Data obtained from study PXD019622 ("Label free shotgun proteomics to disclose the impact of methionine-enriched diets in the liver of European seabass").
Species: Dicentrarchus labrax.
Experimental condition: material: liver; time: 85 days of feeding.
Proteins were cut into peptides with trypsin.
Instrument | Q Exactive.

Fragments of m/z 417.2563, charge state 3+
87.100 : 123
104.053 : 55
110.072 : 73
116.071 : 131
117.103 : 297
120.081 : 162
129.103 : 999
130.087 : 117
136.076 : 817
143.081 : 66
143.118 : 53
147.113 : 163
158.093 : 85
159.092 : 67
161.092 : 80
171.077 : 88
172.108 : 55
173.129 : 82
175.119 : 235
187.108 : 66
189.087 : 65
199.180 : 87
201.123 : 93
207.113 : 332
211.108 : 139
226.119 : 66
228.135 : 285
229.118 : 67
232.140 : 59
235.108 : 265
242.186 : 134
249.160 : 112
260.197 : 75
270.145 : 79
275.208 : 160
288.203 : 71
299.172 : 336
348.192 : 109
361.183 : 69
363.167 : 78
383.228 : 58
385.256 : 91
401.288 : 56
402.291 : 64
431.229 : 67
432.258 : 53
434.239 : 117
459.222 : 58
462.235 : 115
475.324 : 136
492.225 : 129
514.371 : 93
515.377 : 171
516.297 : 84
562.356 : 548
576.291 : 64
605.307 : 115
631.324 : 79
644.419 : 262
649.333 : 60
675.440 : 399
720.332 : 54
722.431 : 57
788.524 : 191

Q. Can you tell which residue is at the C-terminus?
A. K, that is, lysine.

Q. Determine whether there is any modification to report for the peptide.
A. Nope.

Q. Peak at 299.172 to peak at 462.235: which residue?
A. That is a gap of 163.063, so it matches tyrosine (Y) (residue mass 163.063).

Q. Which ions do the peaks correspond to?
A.
ion	m/z
y1 +K	147.113
y2 +K	275.208
y4 +SL	475.324
y5 +S	562.356
y6 +I	675.440
y7 +I	788.524
b2 +VQ	228.135
b3 +A	299.172
b4 +Y	462.235
y1-H2O	129.103
y1-NH3	130.087
b2-NH3	211.108
a4	434.239
int AYI	348.192
int QAY	363.167
Y immonium	136.076

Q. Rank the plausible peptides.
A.
1. VQAYIISSLKK	confident

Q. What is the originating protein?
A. EH domain-containing protein 1 (ehd1a, A0A8C4GNZ1), residues 309 to 319.

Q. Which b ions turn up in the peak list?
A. b2, b3 and b4.